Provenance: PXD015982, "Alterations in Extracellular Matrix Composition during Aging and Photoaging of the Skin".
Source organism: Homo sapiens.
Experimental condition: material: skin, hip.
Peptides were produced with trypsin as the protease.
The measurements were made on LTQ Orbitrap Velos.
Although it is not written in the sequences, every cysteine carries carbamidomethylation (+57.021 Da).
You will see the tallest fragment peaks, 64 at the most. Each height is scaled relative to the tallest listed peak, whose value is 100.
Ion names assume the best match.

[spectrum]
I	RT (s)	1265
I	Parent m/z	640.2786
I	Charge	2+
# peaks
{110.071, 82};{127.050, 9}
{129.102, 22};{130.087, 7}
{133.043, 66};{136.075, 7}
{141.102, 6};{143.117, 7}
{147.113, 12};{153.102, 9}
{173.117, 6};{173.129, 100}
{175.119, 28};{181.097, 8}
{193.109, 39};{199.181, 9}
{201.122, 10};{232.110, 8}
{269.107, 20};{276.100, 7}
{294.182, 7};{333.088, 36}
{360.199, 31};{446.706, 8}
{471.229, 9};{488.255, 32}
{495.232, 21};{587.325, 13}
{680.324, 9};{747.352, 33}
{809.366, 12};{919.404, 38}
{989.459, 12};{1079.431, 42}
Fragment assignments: 173.129 [a2], 133.043 [imm. C(cam)], 1079.431 [y9], 919.404 [y8], 333.088 [CGD internal], 747.352 [y6], 488.255 [y4], 360.199 [y3], 175.119 [y1], 587.325 [y5], 201.122 [b2], 471.229 [y4-NH3]
Ranking:
* SICGDCVQGQR [very strong, 99%]
Modified residues: only the fixed ones | Chemical formula: C48H82N18O19S2 | Monoisotopic mass: 1278.5445 Da | Matched intensity: 57% | Bonds covered: 7 of 10 | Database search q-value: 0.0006 | From protein: Collagen alpha-1(XVI) chain (COL16A1, Q07092) | Location: 954-964 | Observed mass: 1278.543 Da | Residues the ladder does not order: S1-I2, G4-D5, G9-Q10